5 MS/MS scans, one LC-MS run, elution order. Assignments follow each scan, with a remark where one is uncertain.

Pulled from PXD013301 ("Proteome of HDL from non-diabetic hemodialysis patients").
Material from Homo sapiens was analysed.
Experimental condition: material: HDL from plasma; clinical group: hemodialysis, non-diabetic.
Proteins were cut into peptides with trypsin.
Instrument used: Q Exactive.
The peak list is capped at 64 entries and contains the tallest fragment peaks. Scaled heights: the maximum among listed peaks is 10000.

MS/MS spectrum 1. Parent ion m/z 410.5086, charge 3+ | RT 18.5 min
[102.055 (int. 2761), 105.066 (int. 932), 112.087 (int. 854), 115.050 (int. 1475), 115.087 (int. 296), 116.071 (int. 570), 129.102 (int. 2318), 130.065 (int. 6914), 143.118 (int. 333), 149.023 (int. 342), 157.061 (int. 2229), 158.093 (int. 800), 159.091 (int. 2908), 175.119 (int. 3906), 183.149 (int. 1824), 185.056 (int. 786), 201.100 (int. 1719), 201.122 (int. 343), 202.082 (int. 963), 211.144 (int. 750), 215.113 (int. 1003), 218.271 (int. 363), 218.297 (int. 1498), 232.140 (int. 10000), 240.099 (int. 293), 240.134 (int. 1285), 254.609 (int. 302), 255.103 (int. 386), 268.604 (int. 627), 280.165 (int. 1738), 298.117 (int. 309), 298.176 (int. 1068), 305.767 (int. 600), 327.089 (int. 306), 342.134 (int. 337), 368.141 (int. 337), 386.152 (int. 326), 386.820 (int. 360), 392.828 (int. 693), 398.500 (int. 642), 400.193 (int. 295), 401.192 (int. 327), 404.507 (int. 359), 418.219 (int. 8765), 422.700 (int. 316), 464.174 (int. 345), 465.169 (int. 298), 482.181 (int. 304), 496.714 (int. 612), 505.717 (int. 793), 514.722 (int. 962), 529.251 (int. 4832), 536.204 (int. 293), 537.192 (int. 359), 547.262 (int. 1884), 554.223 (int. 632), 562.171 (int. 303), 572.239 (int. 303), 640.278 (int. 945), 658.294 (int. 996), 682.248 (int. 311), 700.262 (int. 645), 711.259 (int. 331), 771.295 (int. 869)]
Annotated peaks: y_1 +R (175.12); y_2 +G (232.14); y_3 +W (418.22); y_4 +E (547.26); y_5 +E[Cation:Al] (700.26); y_6 +A (771.30); y_6 2+ (386.15); y_8 2+ +EK (514.72); b_2 +SN (202.08); b_6 2+ (342.13); y_1-NH3 (158.09); y_2-NH3 (215.11); y_3-NH3 (401.19); y_3-NH3 2+ (201.10); y_4-H2O (529.25); y_5-H2O (682.25); y_8-H2O 2+ (505.72); b_2-NH3 (185.06); precursor-H2O 3+ (404.51); int(EKAE[Cation:Al]) (482.18); imm(E) (102.06); imm(R-NH3) (112.09); imm(W) (159.09)
Putative IDs:
1. SNEKAEEWGR + an aluminium ion in place of three protons (+23.958 Da) (site open) (90%)

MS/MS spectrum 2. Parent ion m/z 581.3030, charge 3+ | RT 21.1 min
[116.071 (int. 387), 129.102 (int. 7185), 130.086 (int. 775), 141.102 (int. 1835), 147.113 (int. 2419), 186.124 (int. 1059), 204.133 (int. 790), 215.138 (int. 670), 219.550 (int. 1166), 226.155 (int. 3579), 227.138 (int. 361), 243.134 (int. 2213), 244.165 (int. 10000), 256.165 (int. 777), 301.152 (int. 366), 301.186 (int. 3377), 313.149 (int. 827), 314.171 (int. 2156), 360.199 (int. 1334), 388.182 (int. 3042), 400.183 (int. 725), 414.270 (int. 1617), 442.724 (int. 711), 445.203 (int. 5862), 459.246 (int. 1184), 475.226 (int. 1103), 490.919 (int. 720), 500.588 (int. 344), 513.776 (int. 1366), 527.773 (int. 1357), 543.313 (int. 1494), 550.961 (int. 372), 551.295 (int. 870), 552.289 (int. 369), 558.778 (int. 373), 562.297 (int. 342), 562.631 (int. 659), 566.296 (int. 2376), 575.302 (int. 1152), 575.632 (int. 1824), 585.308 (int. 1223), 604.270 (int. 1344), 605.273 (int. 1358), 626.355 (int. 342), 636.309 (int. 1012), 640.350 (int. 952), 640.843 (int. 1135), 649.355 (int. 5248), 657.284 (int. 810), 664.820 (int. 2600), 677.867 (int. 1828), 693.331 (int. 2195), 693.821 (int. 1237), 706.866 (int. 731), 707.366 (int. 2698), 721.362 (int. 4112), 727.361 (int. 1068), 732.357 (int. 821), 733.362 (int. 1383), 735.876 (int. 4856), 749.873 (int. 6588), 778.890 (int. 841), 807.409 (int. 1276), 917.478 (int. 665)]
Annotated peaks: y_1 +K (147.11); y_2 +P (244.17); y_4 +GL (414.27); y_6 +PD (626.36); y_9 2+ +RFR (543.31); y_11 2+ +PD (649.36); y_12 2+ +D (706.87); b_4 (445.20); b_6 +PD (657.28); b_9 2+ +RFR (558.78); b_11 2+ +PD (664.82); b_12 2+ +G (693.33); b_13 2+ +L (749.87); y_1-H2O (129.10); y_1-NH3 (130.09); y_2-H2O (226.16); y_2-NH3 (227.14); y_11-H2O 2+ (640.35); y_11-NH3 2+ (640.84); b_3-NH3 (313.15); precursor-H2O 3+ (575.30); precursor-NH3 3+ (575.63); int(GK) (186.12); int(GKD) (301.15)
Putative IDs:
1. [Carbamidomethyl]-SGKDPDRFRPDGLPK (45%)
2. SGK[Carbamidomethyl]DPDRFRPDGLPK (30%)

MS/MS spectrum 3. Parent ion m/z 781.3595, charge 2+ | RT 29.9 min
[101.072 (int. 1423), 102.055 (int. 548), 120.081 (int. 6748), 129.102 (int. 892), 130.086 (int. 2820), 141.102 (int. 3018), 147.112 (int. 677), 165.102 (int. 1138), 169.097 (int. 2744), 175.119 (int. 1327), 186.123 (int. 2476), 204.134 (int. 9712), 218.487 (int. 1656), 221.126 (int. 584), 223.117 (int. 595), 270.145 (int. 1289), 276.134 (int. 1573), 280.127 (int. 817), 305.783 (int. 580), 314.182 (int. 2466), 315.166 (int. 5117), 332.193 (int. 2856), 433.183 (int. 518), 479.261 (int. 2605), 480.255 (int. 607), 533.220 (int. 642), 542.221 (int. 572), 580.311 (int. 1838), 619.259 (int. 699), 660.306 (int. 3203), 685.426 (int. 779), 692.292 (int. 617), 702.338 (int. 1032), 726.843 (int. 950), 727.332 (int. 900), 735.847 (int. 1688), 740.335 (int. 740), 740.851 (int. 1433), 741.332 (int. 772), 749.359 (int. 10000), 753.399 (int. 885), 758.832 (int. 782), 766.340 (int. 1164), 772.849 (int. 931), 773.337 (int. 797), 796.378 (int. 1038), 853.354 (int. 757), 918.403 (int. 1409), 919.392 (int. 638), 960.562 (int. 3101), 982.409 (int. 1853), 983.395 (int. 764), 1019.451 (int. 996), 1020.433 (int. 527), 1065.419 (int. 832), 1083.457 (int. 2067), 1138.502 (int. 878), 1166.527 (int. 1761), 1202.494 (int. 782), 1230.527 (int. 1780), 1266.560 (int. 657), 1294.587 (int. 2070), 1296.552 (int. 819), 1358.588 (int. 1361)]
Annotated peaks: none made
Putative IDs: no reliable match

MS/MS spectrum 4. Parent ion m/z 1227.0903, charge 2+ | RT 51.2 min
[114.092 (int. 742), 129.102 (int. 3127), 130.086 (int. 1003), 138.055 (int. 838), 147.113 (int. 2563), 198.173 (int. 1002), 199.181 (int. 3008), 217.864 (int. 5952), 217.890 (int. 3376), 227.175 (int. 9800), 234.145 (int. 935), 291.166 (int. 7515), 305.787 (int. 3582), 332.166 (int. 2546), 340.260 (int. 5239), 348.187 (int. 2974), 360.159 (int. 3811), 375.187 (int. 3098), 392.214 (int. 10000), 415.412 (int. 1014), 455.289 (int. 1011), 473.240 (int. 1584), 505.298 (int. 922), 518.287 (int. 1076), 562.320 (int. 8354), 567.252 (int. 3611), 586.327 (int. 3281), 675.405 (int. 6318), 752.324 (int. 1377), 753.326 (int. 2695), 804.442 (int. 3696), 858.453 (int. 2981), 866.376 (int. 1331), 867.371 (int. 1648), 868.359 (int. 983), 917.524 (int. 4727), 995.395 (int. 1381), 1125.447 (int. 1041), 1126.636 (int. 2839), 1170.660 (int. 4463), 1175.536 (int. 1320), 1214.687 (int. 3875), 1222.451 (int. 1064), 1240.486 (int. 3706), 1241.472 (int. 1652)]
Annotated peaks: y_1 +K (147.11); y_2 +S (234.15); y_3 +G (291.17); y_4 +T (392.21); y_5 +I (505.30); y_6 +G (562.32); y_7 +L (675.41); y_8 +E (804.44); y_9 +L (917.52); y_12 +PTV (1214.69); b_2 +IL (227.18); b_3 +L (340.26); b_6 +MD[Cation:Fe]L (752.32); b_7 +N (866.38); y_1-H2O (129.10); y_1-NH3 (130.09); y_4-NH3 (375.19); b_10-NH3 (1222.45); a_2 (199.18); int(VLEL) (455.29)
Putative IDs:
1. ILLMDLNEEDPTVLELGITGSK + an iron(III) ion in place of three protons (+52.911 Da) (site open) (90%)

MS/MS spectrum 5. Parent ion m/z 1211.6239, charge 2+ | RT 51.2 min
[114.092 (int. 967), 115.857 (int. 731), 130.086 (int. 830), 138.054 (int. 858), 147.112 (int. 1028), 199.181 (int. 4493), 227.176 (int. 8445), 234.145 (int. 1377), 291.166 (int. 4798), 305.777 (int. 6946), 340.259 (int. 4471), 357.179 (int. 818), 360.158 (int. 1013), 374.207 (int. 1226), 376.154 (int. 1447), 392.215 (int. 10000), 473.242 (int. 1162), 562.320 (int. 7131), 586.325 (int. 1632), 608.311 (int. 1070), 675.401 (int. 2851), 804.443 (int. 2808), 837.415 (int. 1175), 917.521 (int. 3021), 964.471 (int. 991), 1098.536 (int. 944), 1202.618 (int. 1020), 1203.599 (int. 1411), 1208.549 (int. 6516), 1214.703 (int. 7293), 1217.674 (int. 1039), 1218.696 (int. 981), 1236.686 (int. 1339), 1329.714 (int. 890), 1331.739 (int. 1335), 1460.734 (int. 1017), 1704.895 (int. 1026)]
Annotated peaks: y_1 +K (147.11); y_2 +S (234.15); y_3 +G (291.17); y_4 +T (392.22); y_6 +GI (562.32); y_7 +L (675.40); y_8 +E (804.44); y_9 +L (917.52); y_12 +PTV (1214.70); y_13 +D (1329.71); y_20 2+ (1098.54); b_2 +IL (227.18); b_3 +L (340.26); b_5 +MD (586.33); b_8 +LNE[Cation:Na] (964.47); b_10 +ED (1208.55); y_1-NH3 (130.09); y_4-H2O (374.21); a_2 (199.18); precursor-H2O 2+ (1202.62); int(LMD) (360.16); int(LLMD) (473.24)
Putative IDs:
1. ILLMDLNEEDPTVLELGITGSK and a sodium ion in place of a proton (+21.982 Da), position not fixed by the fragments (90%)